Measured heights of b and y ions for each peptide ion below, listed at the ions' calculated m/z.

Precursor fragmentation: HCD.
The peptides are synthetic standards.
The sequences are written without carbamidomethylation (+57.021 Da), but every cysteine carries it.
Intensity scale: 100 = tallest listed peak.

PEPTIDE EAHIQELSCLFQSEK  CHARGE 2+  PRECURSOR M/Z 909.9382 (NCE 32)
147.1128	12.8 y1
276.1554	4.5 y2
338.1459	100.0 b3
363.1874	23.4 y3
411.2112	0.9 b7²⁺
451.2299	21.5 b4
491.2460	14.9 y4
534.7426	0.7 b9²⁺
579.2885	11.7 b5
591.2846	1.0 b10²⁺
638.3144	17.2 y5
708.3311	13.5 b6
741.3689	0.7 y12²⁺
751.3985	5.8 y6
809.8983	24.7 y13²⁺
821.4152	9.5 b7
836.8854	0.8 b14²⁺
845.4169	4.2 y14²⁺
908.4472	4.0 b8
911.4291	7.3 y7
998.4612	18.8 y8
1068.4779	5.8 b9
1111.5452	15.9 y9
1181.5619	7.3 b10
1240.5878	17.7 y10
1328.6304	5.0 b11
1368.6464	29.1 y11
1456.6890	2.4 b12
1481.7305	15.6 y12
1672.7635	1.0 b14

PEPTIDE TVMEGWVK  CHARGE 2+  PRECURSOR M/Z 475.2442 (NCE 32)
147.1128	9.8 y1
201.1234	39.4 b2
246.1812	17.1 y2
332.1638	0.9 b3
375.1862	1.9 y6²⁺
424.7204	0.3 y7²⁺
432.2605	4.7 y3
489.2820	24.2 y4
618.3246	22.6 y5
749.3651	100.0 y6
848.4335	5.0 y7

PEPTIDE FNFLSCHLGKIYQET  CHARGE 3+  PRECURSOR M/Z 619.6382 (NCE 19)
120.0655	13.5 y1
249.1081	2.4 y2
262.1186	52.1 b2
377.1667	1.5 y3
409.1870	17.0 b3
453.7000	1.3 b7²⁺
510.2420	1.2 b8²⁺
522.2711	2.7 b4
540.2300	1.9 y4
544.7904	3.7 y9²⁺
609.3031	2.0 b5
624.8057	3.7 y10²⁺
668.3217	37.8 y11²⁺
724.8638	37.8 y12²⁺
798.3979	100.0 y13²⁺
804.9032	5.9 b13²⁺
838.4305	8.8 y7
855.4194	29.6 y14²⁺
869.4245	16.6 b14²⁺
951.5146	1.6 y8

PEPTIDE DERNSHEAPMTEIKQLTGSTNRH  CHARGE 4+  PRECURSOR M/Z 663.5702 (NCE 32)
156.0768	24.8 y1
245.0768	2.8 b2
307.6539	1.4 y5²⁺
336.1646	2.4 y6²⁺
370.1595	31.5 b6²⁺
386.6884	5.0 y7²⁺
401.1779	1.5 b3
426.2208	1.8 y3
434.6808	100.0 b7²⁺
443.2305	3.0 y8²⁺
470.1994	91.3 b8²⁺
507.2598	5.8 y9²⁺
515.2208	1.6 b4
518.7258	11.0 b9²⁺
527.2685	5.0 y4
571.3073	6.5 y10²⁺
571.6298	22.8 y15³⁺
584.2460	10.4 b10²⁺
589.6091	8.1 b15³⁺
595.3088	2.8 y16³⁺
602.2529	7.2 b5
614.3005	7.9 y5
627.3038	6.9 b16³⁺
627.8493	7.2 y11²⁺
634.7698	5.0 b11²⁺
660.9863	2.1 b17³⁺
671.3220	34.3 y6
692.3706	4.2 y12²⁺
699.2911	37.5 b12²⁺
739.3118	10.3 b6
742.8944	16.2 y13²⁺
755.8332	12.8 b13²⁺
772.3696	46.3 y7
808.4147	11.6 y14²⁺
819.8807	5.7 b14²⁺
856.9410	59.0 y15²⁺
868.3544	11.8 b7
885.4537	23.2 y8
892.4596	13.8 y16²⁺
939.3915	28.7 b8
956.9809	4.5 y17²⁺
1013.5123	16.1 y9
1141.6073	5.2 y10
1397.5751	1.1 b12